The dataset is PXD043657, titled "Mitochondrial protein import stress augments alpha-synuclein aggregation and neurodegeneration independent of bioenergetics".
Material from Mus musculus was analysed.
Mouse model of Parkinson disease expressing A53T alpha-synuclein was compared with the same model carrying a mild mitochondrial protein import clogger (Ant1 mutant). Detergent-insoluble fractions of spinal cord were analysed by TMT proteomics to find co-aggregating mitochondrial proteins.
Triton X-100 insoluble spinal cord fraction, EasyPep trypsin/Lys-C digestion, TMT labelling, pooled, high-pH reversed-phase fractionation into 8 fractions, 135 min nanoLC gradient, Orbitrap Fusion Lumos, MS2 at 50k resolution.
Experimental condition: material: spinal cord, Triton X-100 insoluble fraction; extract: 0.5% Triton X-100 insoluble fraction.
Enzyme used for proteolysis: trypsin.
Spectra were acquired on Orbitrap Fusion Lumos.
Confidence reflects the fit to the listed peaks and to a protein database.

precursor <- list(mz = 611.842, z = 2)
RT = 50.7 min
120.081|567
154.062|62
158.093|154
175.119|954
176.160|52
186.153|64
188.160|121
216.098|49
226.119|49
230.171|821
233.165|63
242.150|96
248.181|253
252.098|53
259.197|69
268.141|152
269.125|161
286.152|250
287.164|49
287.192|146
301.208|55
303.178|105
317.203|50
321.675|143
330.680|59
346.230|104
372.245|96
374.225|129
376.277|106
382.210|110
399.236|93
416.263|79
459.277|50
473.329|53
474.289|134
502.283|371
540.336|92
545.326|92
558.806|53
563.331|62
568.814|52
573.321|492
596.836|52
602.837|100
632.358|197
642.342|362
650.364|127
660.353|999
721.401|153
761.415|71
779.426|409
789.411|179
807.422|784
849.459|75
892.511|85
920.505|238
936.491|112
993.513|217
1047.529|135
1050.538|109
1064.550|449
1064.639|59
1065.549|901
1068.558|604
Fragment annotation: 660.353 -> b5; 175.119 -> y1; 230.171 -> tag ion; 807.422 -> b6; 120.081 -> imm(F); 573.321 -> b4; 779.426 -> a6; 502.283 -> b3; 642.342 -> b5-H2O; 286.152 -> y2-NH3; 920.505 -> b7; 632.358 -> y5-H2O; 789.411 -> b6-H2O; 158.093 -> y1-NH3; 721.401 -> y6; 287.192 -> b1; 474.289 -> a3; 374.225 -> b2; 650.364 -> y5; 936.491 -> y8; 303.178 -> y2; 346.230 -> a2; 602.837 -> precursor-H2O(2+); 242.150 -> internal LQ; 399.236 -> y3-NH3; 545.326 -> a4; 892.511 -> a7; 416.263 -> y3; 849.459 -> y7; 259.197 -> a1; 563.331 -> y4; 216.098 -> internal SQ
Call: (+229.16)-GSQASFLQR
Probability correct: 0.99
Molecular formula: C50[13C]4H88N15[15N]O16
Calculated monoisotopic mass: 1221.6669 Da
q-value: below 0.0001
Species: Mus musculus
Observed mass: 1221.669 Da
Stretches of unproven order: none